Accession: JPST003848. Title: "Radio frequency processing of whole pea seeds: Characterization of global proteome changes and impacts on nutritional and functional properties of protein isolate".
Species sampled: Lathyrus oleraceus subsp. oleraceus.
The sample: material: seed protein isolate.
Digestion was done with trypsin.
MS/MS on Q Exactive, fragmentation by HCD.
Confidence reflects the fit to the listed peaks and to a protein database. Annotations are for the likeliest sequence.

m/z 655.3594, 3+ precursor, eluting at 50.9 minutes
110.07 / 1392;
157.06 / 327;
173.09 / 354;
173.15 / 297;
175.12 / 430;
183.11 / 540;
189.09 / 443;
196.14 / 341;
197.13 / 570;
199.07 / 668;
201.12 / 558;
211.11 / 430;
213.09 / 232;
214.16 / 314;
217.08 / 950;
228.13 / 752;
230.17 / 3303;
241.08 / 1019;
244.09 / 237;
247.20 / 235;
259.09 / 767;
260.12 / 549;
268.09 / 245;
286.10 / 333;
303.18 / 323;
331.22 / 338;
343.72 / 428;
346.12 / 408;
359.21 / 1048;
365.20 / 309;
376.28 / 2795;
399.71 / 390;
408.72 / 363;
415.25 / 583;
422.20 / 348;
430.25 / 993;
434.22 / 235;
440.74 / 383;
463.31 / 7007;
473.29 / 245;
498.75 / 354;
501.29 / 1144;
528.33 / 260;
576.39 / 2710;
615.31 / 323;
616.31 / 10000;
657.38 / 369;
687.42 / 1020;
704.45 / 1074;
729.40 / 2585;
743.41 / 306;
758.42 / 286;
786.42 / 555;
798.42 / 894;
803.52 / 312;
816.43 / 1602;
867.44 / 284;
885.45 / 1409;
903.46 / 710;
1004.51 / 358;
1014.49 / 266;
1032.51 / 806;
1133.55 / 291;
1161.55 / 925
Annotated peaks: 183.11 -> internal IS-H2O, 189.09 -> internal SE-CO, 199.07 -> internal SE-H2O, 201.12 -> internal IS, 217.08 -> internal SE, 228.13 -> internal VQ, 230.17 -> tag ion, 241.08 -> internal EE-H2O, 259.09 -> internal EE, 331.22 -> a1, 343.72 -> y4-H2O^2+, 346.12 -> internal SEE, 359.21 -> b1, 376.28 -> y1, 430.25 -> b2, 463.31 -> y2, 473.29 -> a3, 501.29 -> b3, 576.39 -> y3, 616.31 -> b4, 687.42 -> y4-NH3, 704.45 -> y4, 729.40 -> b5, 798.42 -> b6-H2O, 803.52 -> y5, 816.43 -> b6, 885.45 -> b7-H2O, 903.46 -> b7, 1004.51 -> a8, 1014.49 -> b8-H2O, 1032.51 -> b8, 1133.55 -> a9, 1161.55 -> b9
Possible sequences:
1. [TMT6plex]-EAADISSEEVQISK[TMT6plex] | near certain, 99%
Formula: C78[13C]8H144N18[15N]2O31; Calculated mass: 1963.0515 Da; Mass error: +2.5 ppm; Matched intensity: 80%; Backbone bonds with an ion: 13 of 13; Organism: Pisum sativum; Neutral mass: 1963.056 Da